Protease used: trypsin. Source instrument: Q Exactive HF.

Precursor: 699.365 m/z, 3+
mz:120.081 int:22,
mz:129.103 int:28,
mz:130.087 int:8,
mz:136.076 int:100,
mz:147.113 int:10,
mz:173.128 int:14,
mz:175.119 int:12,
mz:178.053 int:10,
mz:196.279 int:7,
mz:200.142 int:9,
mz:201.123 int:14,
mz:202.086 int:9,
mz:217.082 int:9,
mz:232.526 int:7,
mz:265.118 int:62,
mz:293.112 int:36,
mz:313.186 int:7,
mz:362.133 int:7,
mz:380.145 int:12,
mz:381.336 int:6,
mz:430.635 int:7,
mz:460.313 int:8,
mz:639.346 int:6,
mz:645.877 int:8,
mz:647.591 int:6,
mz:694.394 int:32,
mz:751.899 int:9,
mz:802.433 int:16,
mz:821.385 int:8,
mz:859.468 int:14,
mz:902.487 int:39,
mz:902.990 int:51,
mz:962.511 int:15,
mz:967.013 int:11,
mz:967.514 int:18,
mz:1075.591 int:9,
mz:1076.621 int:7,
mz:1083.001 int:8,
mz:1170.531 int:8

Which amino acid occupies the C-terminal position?
K, that is, lysine.

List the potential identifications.
#1 YESLTDPSKLDSGKDLSIK (near certain, 99%)

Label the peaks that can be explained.
* 129.103 = y1-H2O
* 130.087 = y1-NH3
* 136.076 = imm(Y)
* 147.113 = y1
* 173.128 = int. SL-CO
* 201.123 = int. SL
* 217.082 = int. ES
* 265.118 = a2
* 293.112 = b2
* 313.186 = int. PSK
* 362.133 = b3-H2O
* 380.145 = b3
* 460.313 = y4
* 645.877 = y12^2
* 694.394 = y13^2
* 751.899 = y14^2
* 802.433 = y15^2
* 902.487 = y17^2
* 902.990 = y17^2 M+1
* 962.511 = y9
* 967.013 = y18^2
* 967.514 = y18^2 M+1
* 1075.591 = y10